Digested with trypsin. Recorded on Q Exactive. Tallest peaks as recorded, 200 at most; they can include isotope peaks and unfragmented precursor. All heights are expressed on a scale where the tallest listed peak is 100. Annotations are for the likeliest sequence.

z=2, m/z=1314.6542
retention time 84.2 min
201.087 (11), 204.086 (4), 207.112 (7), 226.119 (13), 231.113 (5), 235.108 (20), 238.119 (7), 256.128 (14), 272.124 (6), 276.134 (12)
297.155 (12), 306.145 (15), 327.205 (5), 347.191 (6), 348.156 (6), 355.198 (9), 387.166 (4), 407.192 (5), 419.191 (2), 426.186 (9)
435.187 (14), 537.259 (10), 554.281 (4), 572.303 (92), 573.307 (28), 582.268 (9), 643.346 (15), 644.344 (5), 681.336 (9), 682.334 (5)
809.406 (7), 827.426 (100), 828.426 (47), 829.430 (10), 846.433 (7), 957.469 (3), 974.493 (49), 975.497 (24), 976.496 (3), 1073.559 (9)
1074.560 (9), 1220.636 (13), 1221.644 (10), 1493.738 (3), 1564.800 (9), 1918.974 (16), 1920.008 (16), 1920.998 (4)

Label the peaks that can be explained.
347.191 y3 +AEK, 572.303 y5 +PQ, 643.346 y6 +A, 827.426 y8 +PS, 974.493 y9 +F, 1073.559 y10 +V, 1220.636 y11 +F, 1564.800 y15, 1918.974 y19, 235.108 b2 +YA, 306.145 b3 +A, 435.187 b4 +E, 809.406 y8-H2O, 957.469 y9-NH3, 207.112 a2, 407.192 a4, 201.087 int. AE, 226.119 int. QP, 238.119 int. PSA-H2O, 256.128 int. PSA, 272.124 int. AAE, 276.134 int. FQ, 297.155 int. APQ, 348.156 int. AEF, 355.198 int. PSAV, 419.191 int. AAEF, 573.307 y5 isotope, 644.344 y6 isotope, 828.426 y8 isotope, 829.430 y8 2nd isotope, 975.497 y9 isotope, 976.496 y9 2nd isotope, 1074.560 y10 isotope, 1221.644 y11 isotope

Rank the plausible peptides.
YAAEFQPSAVASSVFVFPSAPQAEK 0.99

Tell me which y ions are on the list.
y3, y5, y6, y8, y9, y10, y11, y15 and y19.

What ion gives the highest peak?
The identity of the m/z 827.426 peak is y8: the last 8 residues (PSAPQAEK), charge 1+.